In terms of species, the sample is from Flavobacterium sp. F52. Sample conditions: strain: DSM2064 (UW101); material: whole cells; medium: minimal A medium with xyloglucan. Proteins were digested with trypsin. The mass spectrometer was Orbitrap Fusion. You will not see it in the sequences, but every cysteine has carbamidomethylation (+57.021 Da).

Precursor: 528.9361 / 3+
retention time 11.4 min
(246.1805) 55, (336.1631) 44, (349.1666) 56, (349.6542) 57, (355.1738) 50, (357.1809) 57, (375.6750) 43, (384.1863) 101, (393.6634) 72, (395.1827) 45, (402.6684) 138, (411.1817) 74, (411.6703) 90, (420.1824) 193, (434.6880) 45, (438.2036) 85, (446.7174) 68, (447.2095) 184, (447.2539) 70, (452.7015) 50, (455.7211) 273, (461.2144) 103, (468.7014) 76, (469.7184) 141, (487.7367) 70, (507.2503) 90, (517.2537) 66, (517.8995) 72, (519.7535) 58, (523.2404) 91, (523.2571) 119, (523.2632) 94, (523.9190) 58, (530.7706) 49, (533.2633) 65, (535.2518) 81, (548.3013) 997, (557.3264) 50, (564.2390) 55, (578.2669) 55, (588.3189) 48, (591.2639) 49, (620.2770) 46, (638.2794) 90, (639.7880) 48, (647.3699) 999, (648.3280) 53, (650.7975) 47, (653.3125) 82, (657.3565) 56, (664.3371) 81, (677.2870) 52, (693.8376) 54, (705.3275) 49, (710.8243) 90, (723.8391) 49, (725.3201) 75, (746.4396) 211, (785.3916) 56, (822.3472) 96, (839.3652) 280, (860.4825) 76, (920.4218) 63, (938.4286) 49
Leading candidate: EKHNESNVVTNSVK - 99%
Modifications: none | Calculated mass: 1583.7903 Da | Precursor mass error: -2.4 ppm | Share of listed intensity explained: 52% | Backbone bonds with an ion: 8 of 13 | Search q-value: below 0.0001 | Order not fixed by the main ion series: E1-K2, H3-E5, N11-S12, V13-K14
Interpreted peaks: 246.1805: y2 | 447.2539: y4 | 548.3013: y5 | 647.3699: y6 | 746.4396: y7 | 860.4825: y8 | 664.3371: y12++ | 638.2794: b5 | 725.3201: b6 | 839.3652: b7 | 420.1824: b7++ | 938.4286: b8 | 469.7184: b8++ | 620.2770: b5-H2O | 411.1817: b7-H2O++ | 411.6703: b7-NH3++ | 920.4218: b8-H2O | 523.2632: precursor-NH3+++